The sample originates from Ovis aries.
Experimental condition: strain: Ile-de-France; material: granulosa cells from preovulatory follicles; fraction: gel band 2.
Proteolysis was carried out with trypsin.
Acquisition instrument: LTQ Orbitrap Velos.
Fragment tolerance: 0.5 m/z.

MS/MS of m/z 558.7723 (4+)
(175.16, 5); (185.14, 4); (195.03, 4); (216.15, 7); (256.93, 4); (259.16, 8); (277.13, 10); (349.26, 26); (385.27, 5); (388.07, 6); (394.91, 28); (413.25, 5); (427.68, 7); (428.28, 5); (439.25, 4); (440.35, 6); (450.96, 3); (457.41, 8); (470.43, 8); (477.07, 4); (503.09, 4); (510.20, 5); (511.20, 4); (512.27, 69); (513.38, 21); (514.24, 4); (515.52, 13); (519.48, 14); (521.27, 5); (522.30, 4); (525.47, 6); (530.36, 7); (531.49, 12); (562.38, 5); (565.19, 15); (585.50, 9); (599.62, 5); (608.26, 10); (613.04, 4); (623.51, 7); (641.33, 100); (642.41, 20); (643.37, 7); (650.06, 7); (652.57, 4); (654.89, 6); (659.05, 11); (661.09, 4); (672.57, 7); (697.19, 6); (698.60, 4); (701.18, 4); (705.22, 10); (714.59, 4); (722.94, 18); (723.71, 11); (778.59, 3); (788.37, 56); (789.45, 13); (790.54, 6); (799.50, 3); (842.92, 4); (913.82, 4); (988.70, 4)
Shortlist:
- SKIQKLESDVSTQM[Oxidation]EYC[Propionamide]R (fair, 75%)
- other (speculative, 25%)
Neutral mass: 2231.060 Da
Assignments:
(175.16, 5) (y1); (185.14, 4) (?); (195.03, 4) (?); (216.15, 7) (b2); (256.93, 4) (?); (259.16, 8) (?); (277.13, 10) (?); (349.26, 26) (y2); (385.27, 5) (?); (388.07, 6) (?); (394.91, 28) (y5 2+); (413.25, 5) (?); (427.68, 7) (?); (428.28, 5) (?); (439.25, 4) (?); (440.35, 6) (b4-NH3); (450.96, 3) (?); (457.41, 8) (b4); (470.43, 8) (?); (477.07, 4) (?); (503.09, 4) (?); (510.20, 5) (?); (511.20, 4) (?); (512.27, 69) (y3); (513.38, 21) (y3 isotope); (514.24, 4) (?); (515.52, 13) (b9 2+); (519.48, 14) (?); (521.27, 5) (?); (522.30, 4) (?); (525.47, 6) (?); (530.36, 7) (?); (531.49, 12) (b14 3+); (562.38, 5) (?); (565.19, 15) (b10 2+); (585.50, 9) (b5); (599.62, 5) (?); (608.26, 10) (b11 2+); (613.04, 4) (?); (623.51, 7) (?); (641.33, 100) (y4); (642.41, 20) (y4 isotope); (643.37, 7) (?); (650.06, 7) (?); (652.57, 4) (?); (654.89, 6) (?); (659.05, 11) (b12 2+); (661.09, 4) (?); (672.57, 7) (?); (697.19, 6) (?); (698.60, 4) (b6); (701.18, 4) (?); (705.22, 10) (?); (714.59, 4) (?); (722.94, 18) (b13 2+); (723.71, 11) (?); (778.59, 3) (?); (788.37, 56) (y5); (789.45, 13) (y5 isotope); (790.54, 6) (?); (799.50, 3) (?); (842.92, 4) (?); (913.82, 4) (?); (988.70, 4) (?)